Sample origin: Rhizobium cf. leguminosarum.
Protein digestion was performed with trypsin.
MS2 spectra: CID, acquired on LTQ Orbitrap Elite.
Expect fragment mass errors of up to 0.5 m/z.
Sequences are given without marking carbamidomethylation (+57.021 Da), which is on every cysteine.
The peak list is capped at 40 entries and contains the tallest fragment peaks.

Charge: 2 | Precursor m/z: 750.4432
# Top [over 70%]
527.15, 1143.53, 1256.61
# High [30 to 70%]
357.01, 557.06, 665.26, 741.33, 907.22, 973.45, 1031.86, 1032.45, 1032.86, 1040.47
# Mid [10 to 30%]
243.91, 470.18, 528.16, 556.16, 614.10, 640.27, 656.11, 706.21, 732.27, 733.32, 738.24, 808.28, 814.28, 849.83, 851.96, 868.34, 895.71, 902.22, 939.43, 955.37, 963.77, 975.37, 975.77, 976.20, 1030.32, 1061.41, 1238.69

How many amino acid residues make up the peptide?
The peptide is 15 residues long.

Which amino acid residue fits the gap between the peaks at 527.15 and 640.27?
The observed gap, 113.12, agrees with the residue mass of leucine or isoleucine (L/I), 113.08.

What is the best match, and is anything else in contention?
1. AVFAATADLLGLLPK 99%

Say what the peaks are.
243.91 = y2, 357.01 = y3, 470.18 = y4, 527.15 = y5, 640.27 = y6, 868.34 = y8, 939.43 = y9, 1040.47 = y10, 556.16 = y11^2, 665.26 = y13^2, 973.45 = b10, 1030.32 = b11, 1143.53 = b12, 1256.61 = b13, 614.10 = b7-H2O, 955.37 = b10-H2O, 741.33 = precursor-H2O^2, 528.16 = y5 M+1

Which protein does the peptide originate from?
Cysteine--tRNA ligase (cysS, A0AB35FGM5, Rhizobium laguerreae), residues 385 to 399; the same sequence is also encoded elsewhere (other genes: 1).